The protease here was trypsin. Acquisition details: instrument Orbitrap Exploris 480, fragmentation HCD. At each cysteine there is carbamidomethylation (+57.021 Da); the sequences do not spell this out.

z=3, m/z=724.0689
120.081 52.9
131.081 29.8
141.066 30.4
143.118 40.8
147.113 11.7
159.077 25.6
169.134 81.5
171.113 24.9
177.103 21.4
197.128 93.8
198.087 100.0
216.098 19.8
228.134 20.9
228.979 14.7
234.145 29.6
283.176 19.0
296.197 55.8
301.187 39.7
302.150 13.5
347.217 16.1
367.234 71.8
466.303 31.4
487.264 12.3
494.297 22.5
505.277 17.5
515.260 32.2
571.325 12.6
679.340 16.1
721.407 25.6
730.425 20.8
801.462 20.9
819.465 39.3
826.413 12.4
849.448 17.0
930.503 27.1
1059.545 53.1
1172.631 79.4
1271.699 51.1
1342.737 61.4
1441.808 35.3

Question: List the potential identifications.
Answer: GTGLGFPVVAVIEEAHVFLSK
Match probability: 99%

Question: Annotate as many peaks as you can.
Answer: 147.11 = y1 | 234.15 = y2 | 494.30 = y4 | 730.43 = y6 | 801.46 = y7 | 930.50 = y8 | 1059.55 = y9 | 1172.63 = y10 | 1271.70 = y11 | 1342.74 = y12 | 1441.81 = y13 | 721.41 = y13++ | 819.47 = y15++ | 159.08 = b2 | 216.10 = b3 | 141.07 = b2-H2O | 198.09 = b3-H2O | 515.26 = b6-H2O | 131.08 = a2 | 143.12 = int. GL-CO | 169.13 = int. PV-CO | 171.11 = int. GL | 197.13 = int. PV | 228.13 = int. GLG | 296.20 = int. PVV | 302.15 = int. GFP | 367.23 = int. PVVA | 466.30 = int. PVVAV | 120.08 = immonium F